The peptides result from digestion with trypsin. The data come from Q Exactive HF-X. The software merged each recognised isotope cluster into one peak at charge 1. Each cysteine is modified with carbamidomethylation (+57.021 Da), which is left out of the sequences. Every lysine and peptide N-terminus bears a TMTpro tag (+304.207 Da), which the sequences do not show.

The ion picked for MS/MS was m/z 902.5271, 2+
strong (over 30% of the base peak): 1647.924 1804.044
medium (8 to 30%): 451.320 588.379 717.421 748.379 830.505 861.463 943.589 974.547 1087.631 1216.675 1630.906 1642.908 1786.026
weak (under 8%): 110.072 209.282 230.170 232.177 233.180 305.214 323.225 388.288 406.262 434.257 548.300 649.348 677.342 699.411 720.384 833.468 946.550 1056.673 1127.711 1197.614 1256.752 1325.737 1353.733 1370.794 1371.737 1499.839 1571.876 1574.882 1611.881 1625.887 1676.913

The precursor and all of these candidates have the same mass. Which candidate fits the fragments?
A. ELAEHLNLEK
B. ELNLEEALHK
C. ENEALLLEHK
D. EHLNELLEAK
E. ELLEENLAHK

ENEALLLEHK (C).

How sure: very strong
Fragment assignments:
ion	m/z
immonium H	110.072
tag ion	305.214
a1	406.262
b1	434.257
y1	451.320
b2	548.300
y2	588.379
a3	649.348
b3	677.342
y3-18	699.411
y3	717.421
a4	720.384
b4	748.379
y4	830.505
a5	833.468
b5	861.463
y5	943.589
a6	946.550
b6	974.547
y6	1056.673
b7	1087.631
y7	1127.711
b8	1216.675
y8	1256.752
a9	1325.737
b9	1353.733
y9	1370.794
parent	1804.044